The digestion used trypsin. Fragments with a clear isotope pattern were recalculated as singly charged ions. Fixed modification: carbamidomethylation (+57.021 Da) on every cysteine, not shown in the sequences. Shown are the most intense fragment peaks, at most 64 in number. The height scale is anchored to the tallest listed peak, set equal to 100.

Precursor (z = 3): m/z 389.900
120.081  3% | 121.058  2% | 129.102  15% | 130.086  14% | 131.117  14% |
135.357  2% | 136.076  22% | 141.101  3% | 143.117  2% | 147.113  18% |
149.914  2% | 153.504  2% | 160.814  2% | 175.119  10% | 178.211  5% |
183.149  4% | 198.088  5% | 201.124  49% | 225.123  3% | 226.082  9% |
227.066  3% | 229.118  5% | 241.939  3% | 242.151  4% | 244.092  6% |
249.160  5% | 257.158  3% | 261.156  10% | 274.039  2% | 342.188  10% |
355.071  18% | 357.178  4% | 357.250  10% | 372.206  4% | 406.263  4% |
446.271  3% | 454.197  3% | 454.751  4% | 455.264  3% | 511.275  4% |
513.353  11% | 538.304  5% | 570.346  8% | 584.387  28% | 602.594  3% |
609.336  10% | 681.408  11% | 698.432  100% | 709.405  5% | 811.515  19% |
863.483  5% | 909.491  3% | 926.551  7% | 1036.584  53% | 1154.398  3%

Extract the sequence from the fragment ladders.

For precursor m/z 389.900 and charge 3+: neutral mass 1166.678 Da.

With water plus a proton (19.018) as the starting point, the y ladder from the C-terminus reads:
y1 147.113: +128.095 = K
y3 357.250: +210.137 = a mass that would fit L/I + P
y4 513.353: +156.103 = R
y5 584.387: +71.034 = A
y6 698.432: +114.045 = N
y7 811.515: +113.083 = L/I
y8 926.551: +115.036 = D
The gap from the last y ion to the whole peptide (MH+) is 241.13, which corresponds to a mass that would fit L/I + Q

The b series goes from the N-terminus, and its starting value is a proton (1.007):
b2 242.151: +241.144 = a mass that would fit L/I + Q
b3 357.178: +115.027 = D

Result: [241.144 Da]DLNAR[210.137 Da]K, incomplete where a mass is shown. Leu and Ile weigh the same, so both are written L.

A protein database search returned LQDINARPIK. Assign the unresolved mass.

- LQ: calculated 241.143, observed 241.144
- PI: calculated 210.137, observed 210.137
Peptide mass: 1166.677 Da (calculated).

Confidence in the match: 0.99
Marked peaks:
mz,ion
147.11,y1
357.25,y3
513.35,y4
584.39,y5
698.43,y6
811.52,y7
406.26,y7(2+)
926.55,y8
242.15,b2
357.18,b3
454.75,b8(2+)
129.10,y1-18
130.09,y1-17
681.41,y6-17
455.26,y8-17(2+)
1036.58,y9-18
225.12,b2-17
201.12,internal DI-28
229.12,internal DI
244.09,internal QD
342.19,internal NAR